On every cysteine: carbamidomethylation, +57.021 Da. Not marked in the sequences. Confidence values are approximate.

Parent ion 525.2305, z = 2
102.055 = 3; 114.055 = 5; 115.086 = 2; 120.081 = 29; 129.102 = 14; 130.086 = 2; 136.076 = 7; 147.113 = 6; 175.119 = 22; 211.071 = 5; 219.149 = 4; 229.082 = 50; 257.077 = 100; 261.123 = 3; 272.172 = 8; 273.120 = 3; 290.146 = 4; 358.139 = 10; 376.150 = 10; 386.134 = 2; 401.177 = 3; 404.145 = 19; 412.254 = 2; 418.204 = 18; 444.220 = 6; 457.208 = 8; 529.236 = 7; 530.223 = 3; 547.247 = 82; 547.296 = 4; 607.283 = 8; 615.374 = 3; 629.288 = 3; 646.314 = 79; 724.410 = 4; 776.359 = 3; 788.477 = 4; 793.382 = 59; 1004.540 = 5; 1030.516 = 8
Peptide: [Delta:H(2)C(2)]-DDFVEQDR
Confidence: strong
Other contenders: none in contention
Modifications: an acetaldehyde adduct on the N-terminus | Error: +0.3 ppm | Cleavages seen: 6 of 7 | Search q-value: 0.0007 | Neutral mass: 1048.446 Da | Order not fixed by the main ion series: D1-D2
Explained peaks:
102.055 = 3 "imm E"; 114.055 = 5 "a1"; 115.086 = 2 "none"; 120.081 = 29 "imm F"; 129.102 = 14 "none"; 130.086 = 2 "none"; 136.076 = 7 "none"; 147.113 = 6 "none"; 175.119 = 22 "y1"; 211.071 = 5 "none"; 219.149 = 4 "none"; 229.082 = 50 "a2"; 257.077 = 100 "b2"; 261.123 = 3 "none"; 272.172 = 8 "none"; 273.120 = 3 "y2-NH3"; 290.146 = 4 "y2"; 358.139 = 10 "none"; 376.150 = 10 "a3"; 386.134 = 2 "b3-H2O"; 401.177 = 3 "y3-NH3"; 404.145 = 19 "b3"; 412.254 = 2 "none"; 418.204 = 18 "y3"; 444.220 = 6 "none"; 457.208 = 8 "none"; 529.236 = 7 "y4-H2O"; 530.223 = 3 "y4-NH3"; 547.247 = 82 "y4"; 547.296 = 4 "none"; 607.283 = 8 "none"; 615.374 = 3 "none"; 629.288 = 3 "y5-NH3"; 646.314 = 79 "y5"; 724.410 = 4 "none"; 776.359 = 3 "y6-NH3"; 788.477 = 4 "none"; 793.382 = 59 "y6"; 1004.540 = 5 "none"; 1030.516 = 8 "none"

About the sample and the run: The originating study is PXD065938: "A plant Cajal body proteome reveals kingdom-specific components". This one is from Nicotiana benthamiana. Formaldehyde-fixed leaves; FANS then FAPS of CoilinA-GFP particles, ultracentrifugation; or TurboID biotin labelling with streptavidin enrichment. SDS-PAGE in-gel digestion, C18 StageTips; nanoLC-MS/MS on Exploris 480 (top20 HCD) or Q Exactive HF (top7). The sample: material: leaf nuclear fractions and isolated Cajal bodies; extract: fluorescence-activated sorted nuclei and particles, crosslink reversed; method: label-free, Orbitrap Exploris 480, top20 HCD; pooled peak list. Protease: trypsin. Fragments with a clear isotope pattern were recalculated as singly charged ions.